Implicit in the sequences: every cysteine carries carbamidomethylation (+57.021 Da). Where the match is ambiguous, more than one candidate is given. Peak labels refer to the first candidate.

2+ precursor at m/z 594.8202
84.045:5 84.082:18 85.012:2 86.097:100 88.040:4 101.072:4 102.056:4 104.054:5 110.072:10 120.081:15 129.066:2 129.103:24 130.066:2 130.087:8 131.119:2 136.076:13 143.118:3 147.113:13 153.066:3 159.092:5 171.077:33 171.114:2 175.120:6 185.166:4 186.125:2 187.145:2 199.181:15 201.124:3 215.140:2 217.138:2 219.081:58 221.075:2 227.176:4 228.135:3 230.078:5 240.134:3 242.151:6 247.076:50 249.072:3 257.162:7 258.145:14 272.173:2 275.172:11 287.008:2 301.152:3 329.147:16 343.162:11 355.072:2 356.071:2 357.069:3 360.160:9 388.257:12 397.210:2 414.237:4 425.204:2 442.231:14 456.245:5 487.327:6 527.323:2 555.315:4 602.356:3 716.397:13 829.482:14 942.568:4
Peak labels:
ion	m/z
y1	147.113
y2	275.172
y3	388.257
y4	487.327
y5	602.356
y6	716.397
y7	829.482
y8	942.568
b2	247.076
b3	360.160
y1-H2O	129.103
y1-NH3	130.087
y2-H2O	257.162
y2-NH3	258.145
a1	88.040
a2	219.081
internal II-CO	199.181
internal II	227.176
internal IN	228.135
internal ND	230.078
internal IQ	242.151
internal NDV	329.147
internal IND	343.162
internal INDV	442.231
internal IIND	456.245
immonium Q-NH3	84.045
immonium K-NH3	84.082
immonium L/I	86.097
immonium Q	101.072
immonium M	104.054
Peptide matches:
1) DMIINDVIQK: high
Molecular formula: C51H89N13O17S; Theoretical neutral mass: 1187.6220 Da; Explained intensity: 75%; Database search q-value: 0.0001; From protein: DUF1858 domain-containing protein (KsCSTR_08870, Q1PZ66); Species: Kuenenia stuttgartiensis; Order not fixed by the main ion series: D1-M2

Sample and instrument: Species listed for the study: Candidatus Kuenenia stuttgartensis and Candidatus Brocadia sapporoensis. Sample conditions: material: enrichment culture biomass. Proteins were proteolysed with trypsin. The instrument in this experiment was Q Exactive; ions were fragmented by HCD.